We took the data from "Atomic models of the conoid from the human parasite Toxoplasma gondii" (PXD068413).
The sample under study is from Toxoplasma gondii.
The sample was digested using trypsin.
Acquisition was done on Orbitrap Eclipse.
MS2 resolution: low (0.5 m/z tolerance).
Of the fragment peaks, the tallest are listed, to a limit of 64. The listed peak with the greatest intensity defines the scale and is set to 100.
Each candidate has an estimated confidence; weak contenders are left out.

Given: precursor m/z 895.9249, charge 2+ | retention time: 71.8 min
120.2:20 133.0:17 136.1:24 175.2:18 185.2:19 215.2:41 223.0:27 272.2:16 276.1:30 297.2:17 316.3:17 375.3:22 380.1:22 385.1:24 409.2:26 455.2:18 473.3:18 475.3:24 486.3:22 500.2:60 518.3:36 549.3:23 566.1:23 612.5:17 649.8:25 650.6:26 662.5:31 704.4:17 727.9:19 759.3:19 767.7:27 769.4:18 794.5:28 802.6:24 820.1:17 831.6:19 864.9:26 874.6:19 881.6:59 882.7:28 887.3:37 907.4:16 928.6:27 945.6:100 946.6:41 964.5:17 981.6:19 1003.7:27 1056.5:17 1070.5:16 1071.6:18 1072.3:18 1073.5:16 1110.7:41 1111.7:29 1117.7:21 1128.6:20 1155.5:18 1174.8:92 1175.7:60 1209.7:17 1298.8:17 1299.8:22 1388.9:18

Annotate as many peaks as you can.
y1 175.2, a2 215.2, a3 375.3, b3-H2O 385.1, y8 2+ 473.3, b4-H2O 500.2, b4 518.3, y4 549.3, y5 662.5, y7-NH3 or y15 2+ 831.6, precursor-H2O 2+ 887.3, y8-NH3 928.6, y8 945.6, y8 iso1 946.6, y10 1117.7, y11 1174.8, y11 iso1 1175.7, y13 1388.9

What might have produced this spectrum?
  ELC[Carbamidomethyl]DVGGDPSVLNM[Oxidation]LR (very high)

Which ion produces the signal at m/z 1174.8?
Peak m/z 1174.8 -> y11: the last 11 residues (GGDPSVLNMLR), charge 1+.

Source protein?
DnaJ C terminal region domain-containing protein (TGME49_253650, S8GIX3), residues 337 to 352.

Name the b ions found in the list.
b4.

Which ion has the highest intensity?
The ion y8 gives the peak at m/z 945.6; it corresponds to the last 8 residues (PSVLNMLR), charge 1+.